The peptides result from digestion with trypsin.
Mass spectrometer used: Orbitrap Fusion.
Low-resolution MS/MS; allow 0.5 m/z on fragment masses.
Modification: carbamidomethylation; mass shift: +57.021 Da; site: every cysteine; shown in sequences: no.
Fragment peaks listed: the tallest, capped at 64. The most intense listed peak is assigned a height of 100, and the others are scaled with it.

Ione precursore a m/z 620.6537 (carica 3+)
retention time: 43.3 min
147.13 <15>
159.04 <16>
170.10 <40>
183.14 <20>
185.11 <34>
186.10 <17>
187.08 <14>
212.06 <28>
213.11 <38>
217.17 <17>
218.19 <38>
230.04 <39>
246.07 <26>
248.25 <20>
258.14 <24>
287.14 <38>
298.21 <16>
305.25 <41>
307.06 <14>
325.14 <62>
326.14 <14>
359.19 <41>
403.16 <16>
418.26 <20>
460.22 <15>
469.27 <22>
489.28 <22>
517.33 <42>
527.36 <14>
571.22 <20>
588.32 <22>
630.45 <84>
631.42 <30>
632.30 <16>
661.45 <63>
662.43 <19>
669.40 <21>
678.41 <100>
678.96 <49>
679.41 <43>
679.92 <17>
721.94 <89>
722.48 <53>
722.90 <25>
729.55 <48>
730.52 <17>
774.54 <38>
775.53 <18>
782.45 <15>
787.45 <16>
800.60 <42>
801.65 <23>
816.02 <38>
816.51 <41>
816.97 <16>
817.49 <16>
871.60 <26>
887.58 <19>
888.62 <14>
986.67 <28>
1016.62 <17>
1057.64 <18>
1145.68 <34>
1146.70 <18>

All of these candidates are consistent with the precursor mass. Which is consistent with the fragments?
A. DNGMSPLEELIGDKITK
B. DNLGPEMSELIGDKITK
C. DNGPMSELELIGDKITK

DNGMSPLEELIGDKITK, labeled A. b and y ions with a match: 15 for A, 10 for B and 11 for C.

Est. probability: 99%
Marked peaks:
147.13 → y1
212.06 → b2-H2O
213.11 → b2-NH3
230.04 → b2
248.25 → y2
287.14 → b3
418.26 → b4
489.28 → y4
661.45 → y6
662.43 → y6 isotope
669.40 → y12-H2O^2
678.41 → y12^2
721.94 → y13^2
774.54 → y7
775.53 → y7 isotope
787.45 → y14^2
816.02 → y15^2
887.58 → y8
1016.62 → y9
1145.68 → y10
1146.70 → y10 isotope